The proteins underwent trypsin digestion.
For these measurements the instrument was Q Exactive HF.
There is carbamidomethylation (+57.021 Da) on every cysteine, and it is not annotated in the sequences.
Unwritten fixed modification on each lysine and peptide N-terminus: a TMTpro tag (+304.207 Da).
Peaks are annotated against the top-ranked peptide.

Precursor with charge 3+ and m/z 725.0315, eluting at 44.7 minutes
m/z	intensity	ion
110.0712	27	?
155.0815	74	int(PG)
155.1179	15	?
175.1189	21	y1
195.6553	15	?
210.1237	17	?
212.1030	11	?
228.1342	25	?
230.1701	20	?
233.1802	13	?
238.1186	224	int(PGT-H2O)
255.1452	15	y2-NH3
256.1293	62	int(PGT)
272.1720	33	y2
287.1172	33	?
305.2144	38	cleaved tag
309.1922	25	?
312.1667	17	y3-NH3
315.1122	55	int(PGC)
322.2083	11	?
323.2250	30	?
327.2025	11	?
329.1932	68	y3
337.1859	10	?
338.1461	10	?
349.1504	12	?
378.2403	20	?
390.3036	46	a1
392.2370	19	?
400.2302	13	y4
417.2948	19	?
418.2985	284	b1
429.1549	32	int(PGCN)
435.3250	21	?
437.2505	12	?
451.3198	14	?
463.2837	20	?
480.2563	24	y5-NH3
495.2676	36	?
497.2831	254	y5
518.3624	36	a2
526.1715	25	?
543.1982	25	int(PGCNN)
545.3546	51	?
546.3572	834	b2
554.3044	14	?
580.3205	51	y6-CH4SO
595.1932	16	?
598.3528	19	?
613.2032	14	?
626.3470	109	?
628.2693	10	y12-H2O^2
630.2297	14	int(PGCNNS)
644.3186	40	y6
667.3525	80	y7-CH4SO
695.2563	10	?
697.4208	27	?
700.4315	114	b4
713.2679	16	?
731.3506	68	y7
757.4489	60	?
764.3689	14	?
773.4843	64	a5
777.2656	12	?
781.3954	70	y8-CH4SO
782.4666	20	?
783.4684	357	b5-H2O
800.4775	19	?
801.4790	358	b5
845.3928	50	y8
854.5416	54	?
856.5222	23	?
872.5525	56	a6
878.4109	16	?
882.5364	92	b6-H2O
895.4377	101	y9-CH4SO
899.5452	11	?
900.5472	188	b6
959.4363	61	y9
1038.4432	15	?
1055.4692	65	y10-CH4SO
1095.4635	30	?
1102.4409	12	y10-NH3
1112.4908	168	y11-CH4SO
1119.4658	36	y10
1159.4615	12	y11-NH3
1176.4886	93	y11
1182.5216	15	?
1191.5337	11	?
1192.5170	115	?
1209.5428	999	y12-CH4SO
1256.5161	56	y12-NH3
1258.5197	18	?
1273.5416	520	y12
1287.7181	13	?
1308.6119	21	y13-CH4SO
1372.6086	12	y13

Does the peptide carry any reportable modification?
Modified: yes (oxidation on M13).

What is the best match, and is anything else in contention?
IQPGTVPGCNNSM(ox)PAGPR - almost certain, 99%

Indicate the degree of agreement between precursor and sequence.
m/z (calc) = 725.0320; error = -0.6 ppm.

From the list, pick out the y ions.
y1, y2, y3, y4, y5, y6, y7, y8, y9, y10, y11, y12 and y13.

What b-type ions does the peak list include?
b1, b2, b4, b5 and b6.